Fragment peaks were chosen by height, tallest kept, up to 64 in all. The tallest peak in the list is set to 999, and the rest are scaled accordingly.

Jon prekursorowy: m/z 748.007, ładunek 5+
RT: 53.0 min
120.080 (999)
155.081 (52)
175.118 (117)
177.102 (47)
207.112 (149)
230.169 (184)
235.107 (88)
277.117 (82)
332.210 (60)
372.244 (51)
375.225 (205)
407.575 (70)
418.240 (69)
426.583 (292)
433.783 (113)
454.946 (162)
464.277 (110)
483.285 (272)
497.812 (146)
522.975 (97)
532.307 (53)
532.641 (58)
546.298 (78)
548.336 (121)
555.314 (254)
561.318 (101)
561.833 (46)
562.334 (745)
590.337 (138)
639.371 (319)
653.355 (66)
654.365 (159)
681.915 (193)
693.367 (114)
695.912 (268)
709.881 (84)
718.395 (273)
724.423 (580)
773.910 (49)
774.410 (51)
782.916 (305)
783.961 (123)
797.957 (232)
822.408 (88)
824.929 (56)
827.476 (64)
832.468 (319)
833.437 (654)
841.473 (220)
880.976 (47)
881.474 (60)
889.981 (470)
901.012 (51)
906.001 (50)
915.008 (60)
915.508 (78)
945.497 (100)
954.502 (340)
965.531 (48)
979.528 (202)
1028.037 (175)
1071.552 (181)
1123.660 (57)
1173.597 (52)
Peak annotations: 120.080 = immonium F, 155.081 = internal-PG, 175.118 = y1, 207.112 = internal-FS-28, 230.169 = intact tag, 235.107 = internal-FS, 277.117 = internal-FE, 332.210 = b5(3+), 372.244 = b2, 375.225 = b6(3+), 407.575 = b7(3+), 418.240 = y4, 426.583 = b8(3+), 433.783 = b4(2+), 464.277 = b9(3+), 483.285 = b10(3+), 497.812 = b5(2+), 532.307 = b11(3+), 532.641 = b11(3+) iso1, 546.298 = y5, 561.318 = b12(3+), 562.334 = b6(2+), 590.337 = y8(2+), 639.371 = b8(2+), 653.355 = b14(3+), 654.365 = y9(2+), 693.367 = y6, 695.912 = b9(2+), 709.881 = y10-17(2+), 718.395 = y10(2+), 724.423 = b10(2+), 773.910 = y11-18(2+), 774.410 = y11-17(2+), 782.916 = y11(2+), 797.957 = b11(2+), 822.408 = y7, 824.929 = y12-17(2+), 832.468 = b12-18(2+), 833.437 = y12(2+), 841.473 = b12(2+), 880.976 = y13-18(2+), 881.474 = y13-17(2+), 889.981 = y13(2+), 906.001 = b13-18(2+), 915.008 = b13(2+), 915.508 = b13(2+) iso1, 945.497 = y14-18(2+), 954.502 = y14(2+), 979.528 = b14(2+), 1028.037 = y15(2+), 1071.552 = y16(2+), 1123.660 = b6, 1173.597 = y18(2+)
Putative peptide: (tmt)-AAHK(tmt)QEPGLGFSFELTEQQK(tmt)EFQATAR
Confidence: 99%
Competing matches: none in contention
Mods: a TMT 6/10/11-plex tag on the N-terminus, a TMT 6/10/11-plex tag on K4 and a TMT 6/10/11-plex tag on K20
Monoisotopic mass: 3734.9989 Da
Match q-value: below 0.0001
Protein: Medium-chain specific acyl-CoA dehydrogenase, mitochondrial (Acadm, P45952)
Organism: Mus musculus
Residues the ladder does not order: A1-A2, H3-K4, A24-A26

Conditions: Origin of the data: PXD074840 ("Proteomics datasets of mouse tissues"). Organism of origin: Mus musculus. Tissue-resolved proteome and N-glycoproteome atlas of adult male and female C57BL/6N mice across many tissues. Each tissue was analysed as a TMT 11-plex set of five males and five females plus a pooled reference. Experimental condition: strain: C57BL/6N; sex: male and female mixed in TMT set. Proteins were proteolysed with trypsin. Fragmentation: HCD; instrument: Orbitrap Exploris 240.